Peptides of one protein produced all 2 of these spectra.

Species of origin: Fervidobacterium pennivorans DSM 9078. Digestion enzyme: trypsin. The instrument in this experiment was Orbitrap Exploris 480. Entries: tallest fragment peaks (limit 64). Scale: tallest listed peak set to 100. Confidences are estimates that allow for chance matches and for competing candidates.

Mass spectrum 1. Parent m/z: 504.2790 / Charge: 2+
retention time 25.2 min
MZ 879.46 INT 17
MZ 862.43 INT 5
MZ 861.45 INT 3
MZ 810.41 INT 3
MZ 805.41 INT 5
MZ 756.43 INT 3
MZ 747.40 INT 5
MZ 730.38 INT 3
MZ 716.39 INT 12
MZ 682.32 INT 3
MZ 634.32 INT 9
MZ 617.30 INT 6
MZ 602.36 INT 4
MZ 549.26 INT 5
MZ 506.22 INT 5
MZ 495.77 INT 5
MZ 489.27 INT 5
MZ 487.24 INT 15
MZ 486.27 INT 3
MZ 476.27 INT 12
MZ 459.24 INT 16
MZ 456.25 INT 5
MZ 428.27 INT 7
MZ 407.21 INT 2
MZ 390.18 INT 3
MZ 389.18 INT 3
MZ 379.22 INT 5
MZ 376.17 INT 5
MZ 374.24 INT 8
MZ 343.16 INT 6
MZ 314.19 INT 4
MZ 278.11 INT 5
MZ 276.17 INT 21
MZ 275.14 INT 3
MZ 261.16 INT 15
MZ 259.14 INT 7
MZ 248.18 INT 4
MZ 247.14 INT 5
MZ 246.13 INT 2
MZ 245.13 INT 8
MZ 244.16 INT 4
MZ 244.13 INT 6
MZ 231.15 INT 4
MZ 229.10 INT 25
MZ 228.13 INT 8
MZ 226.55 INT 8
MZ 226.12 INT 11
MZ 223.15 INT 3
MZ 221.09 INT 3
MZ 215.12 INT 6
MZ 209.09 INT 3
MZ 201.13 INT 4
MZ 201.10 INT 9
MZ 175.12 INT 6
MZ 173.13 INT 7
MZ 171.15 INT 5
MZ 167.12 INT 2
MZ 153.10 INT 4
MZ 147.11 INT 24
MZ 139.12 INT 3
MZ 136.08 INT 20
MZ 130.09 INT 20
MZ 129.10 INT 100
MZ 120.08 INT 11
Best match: KYNLDINK [0.99]
Peak assignments: 129.10 (y_1-H2O), 130.09 (y_1-NH3), 136.08 (imm(Y)), 147.11 (y_1), 244.13 (y_2-NH3), 261.16 (y_2), 275.14 (b_2-NH3), 343.16 (internal NLD), 374.24 (y_3), 389.18 (b_3-NH3), 489.27 (y_4), 495.77 (p-NH3++), 506.22 (internal YNLD), 617.30 (b_5-NH3), 634.32 (b_5), 716.39 (y_6), 730.38 (b_6-NH3), 747.40 (b_6), 861.45 (b_7), 862.43 (y_7-NH3), 879.46 (y_7)

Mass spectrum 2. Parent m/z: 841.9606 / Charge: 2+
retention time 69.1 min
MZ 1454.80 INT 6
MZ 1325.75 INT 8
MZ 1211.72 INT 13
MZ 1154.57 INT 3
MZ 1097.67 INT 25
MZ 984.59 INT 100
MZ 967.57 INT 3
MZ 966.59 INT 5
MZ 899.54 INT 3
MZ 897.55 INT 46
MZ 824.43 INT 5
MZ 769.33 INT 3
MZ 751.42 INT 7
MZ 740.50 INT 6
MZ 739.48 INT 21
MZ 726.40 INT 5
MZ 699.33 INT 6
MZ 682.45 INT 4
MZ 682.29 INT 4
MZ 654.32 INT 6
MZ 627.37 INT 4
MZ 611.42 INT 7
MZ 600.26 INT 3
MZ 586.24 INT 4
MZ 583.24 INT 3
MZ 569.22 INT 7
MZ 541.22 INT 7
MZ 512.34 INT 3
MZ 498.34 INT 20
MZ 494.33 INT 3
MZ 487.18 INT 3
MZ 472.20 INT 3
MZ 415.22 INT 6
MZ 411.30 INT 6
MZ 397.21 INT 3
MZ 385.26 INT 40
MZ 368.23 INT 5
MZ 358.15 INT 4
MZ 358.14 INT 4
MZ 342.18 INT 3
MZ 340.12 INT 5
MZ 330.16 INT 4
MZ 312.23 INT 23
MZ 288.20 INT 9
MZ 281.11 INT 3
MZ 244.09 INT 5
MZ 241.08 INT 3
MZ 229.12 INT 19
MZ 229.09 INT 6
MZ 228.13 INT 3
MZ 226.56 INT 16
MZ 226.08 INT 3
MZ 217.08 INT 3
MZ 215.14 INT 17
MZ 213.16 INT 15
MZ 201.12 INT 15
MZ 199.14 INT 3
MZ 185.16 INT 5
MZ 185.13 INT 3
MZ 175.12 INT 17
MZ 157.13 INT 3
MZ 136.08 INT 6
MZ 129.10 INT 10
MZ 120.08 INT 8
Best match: VEENNLSGTGAILPIR [0.99]
Peak assignments: 157.13 (internal AI-CO), 175.12 (y_1), 185.13 (internal AI), 201.12 (a_2), 226.08 (internal EN-H2O), 228.13 (internal NL), 229.09 (internal NN), 229.12 (b_2), 244.09 (internal EN), 288.20 (y_2), 330.16 (a_3), 340.12 (internal ENN-H2O), 342.18 (internal NNL), 358.14 (internal ENN), 368.23 (y_3-NH3), 385.26 (y_3), 472.20 (b_4), 487.18 (internal EENN), 498.34 (y_4), 569.22 (b_5-NH3), 586.24 (b_5), 611.42 (y_5), 682.45 (y_6), 699.33 (b_6), 739.48 (y_7), 769.33 (b_7-NH3), 897.55 (y_9), 966.59 (y_10-H2O), 967.57 (y_10-NH3), 984.59 (y_10), 1097.67 (y_11), 1211.72 (y_12), 1325.75 (y_13), 1454.80 (y_14)

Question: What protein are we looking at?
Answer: Uncharacterized protein (Ferpe_1141, H9UCJ9).

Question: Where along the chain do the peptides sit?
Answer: VEENNLSGTGAILPIR (20-35), KYNLDINK (95-102).

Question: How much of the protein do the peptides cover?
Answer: Out of 177 residues, 24; that is 14%.